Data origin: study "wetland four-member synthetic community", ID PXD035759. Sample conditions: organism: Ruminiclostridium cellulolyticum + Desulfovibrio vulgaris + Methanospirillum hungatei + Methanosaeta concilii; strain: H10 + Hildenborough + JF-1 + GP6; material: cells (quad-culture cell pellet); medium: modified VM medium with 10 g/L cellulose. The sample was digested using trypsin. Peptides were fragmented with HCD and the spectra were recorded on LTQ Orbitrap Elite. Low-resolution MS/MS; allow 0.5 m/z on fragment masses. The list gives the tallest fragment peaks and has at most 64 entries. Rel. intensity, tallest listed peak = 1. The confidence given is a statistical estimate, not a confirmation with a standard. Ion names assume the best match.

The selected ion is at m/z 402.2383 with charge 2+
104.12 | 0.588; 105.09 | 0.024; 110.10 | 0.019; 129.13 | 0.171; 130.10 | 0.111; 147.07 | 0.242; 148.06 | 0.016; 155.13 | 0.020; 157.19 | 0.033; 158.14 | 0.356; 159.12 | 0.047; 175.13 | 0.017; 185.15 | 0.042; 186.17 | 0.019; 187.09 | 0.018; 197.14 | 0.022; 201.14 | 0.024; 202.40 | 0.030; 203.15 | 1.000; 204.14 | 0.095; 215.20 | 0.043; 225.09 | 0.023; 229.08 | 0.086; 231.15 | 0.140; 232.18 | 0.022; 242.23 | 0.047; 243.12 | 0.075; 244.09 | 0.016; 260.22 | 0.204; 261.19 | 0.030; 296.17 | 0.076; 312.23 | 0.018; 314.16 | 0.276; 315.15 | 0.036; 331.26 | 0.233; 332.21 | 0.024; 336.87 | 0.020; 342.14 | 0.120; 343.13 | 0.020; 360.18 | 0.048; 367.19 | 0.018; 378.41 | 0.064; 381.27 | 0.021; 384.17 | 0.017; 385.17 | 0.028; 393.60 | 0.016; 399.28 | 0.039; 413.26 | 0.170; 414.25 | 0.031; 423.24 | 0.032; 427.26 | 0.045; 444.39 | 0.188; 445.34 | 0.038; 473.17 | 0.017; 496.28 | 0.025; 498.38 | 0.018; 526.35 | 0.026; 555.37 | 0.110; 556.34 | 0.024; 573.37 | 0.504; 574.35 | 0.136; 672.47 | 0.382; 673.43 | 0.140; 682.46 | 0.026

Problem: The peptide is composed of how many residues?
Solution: Length: 7 residues.

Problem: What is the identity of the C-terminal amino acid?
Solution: It is lysine (K).

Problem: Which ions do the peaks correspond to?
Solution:
* 129.13 = y1-18
* 147.07 = y1
* 203.15 = a2
* 231.15 = b2
* 242.23 = y2-18
* 243.12 = y2-17
* 260.22 = y2
* 314.16 = y3-17
* 331.26 = y3
* 342.14 = b3-18
* 360.18 = b3
* 427.26 = y4-17
* 444.39 = y4
* 526.35 = b5-18
* 555.37 = y5-18
* 573.37 = y5
* 574.35 = y5 iso1
* 672.47 = y6
* 673.43 = y6 iso1

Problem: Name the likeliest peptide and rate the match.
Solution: {"MVEIAIK": "99%"}